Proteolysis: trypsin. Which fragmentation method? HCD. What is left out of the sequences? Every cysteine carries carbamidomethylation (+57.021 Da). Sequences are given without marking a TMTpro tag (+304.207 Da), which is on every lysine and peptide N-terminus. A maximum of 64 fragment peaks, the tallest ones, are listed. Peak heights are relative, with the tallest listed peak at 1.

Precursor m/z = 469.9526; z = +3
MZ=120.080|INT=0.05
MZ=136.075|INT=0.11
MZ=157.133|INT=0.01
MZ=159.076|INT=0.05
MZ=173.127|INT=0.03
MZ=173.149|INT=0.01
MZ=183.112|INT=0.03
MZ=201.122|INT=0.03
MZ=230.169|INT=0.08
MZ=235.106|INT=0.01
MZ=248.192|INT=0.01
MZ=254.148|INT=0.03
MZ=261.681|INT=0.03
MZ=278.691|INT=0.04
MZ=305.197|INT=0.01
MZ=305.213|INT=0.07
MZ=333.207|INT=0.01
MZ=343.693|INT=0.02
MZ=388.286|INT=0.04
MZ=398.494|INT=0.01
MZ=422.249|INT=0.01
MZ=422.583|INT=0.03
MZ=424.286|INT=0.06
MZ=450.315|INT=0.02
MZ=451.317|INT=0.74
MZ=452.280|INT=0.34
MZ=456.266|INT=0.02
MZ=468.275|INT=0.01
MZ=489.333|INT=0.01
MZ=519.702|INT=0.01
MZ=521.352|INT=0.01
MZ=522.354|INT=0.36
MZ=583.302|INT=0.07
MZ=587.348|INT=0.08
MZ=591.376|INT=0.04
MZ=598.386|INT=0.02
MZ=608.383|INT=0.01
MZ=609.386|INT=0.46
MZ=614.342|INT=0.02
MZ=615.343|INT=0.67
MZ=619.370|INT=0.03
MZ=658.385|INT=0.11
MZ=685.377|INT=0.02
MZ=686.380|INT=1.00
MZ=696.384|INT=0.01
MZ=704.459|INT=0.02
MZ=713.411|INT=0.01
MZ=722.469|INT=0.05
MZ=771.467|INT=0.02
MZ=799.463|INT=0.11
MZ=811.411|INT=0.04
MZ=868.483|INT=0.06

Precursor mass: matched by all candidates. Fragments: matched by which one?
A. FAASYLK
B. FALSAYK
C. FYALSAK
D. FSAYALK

C = FYALSAK.

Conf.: almost certain
Assigned peaks: b3 at 686.380, y1 at 451.317, b2 at 615.343, y3 at 609.386, y2 at 522.354, b1 at 452.280, imm(Y) at 136.075, b4 at 799.463, a3 at 658.385, a2 at 587.348, tag ion at 305.213, b5-H2O at 868.483, a1 at 424.286, imm(F) at 120.080, int(SA) at 159.076, y4 at 722.469, y3-H2O at 591.376, int(LS-H2O) at 183.112, int(LS) at 201.122, y2(2+) at 261.681, int(LS-CO) at 173.127, a4 at 771.467, y4-H2O at 704.459, int(YA) at 235.106, y3(2+) at 305.197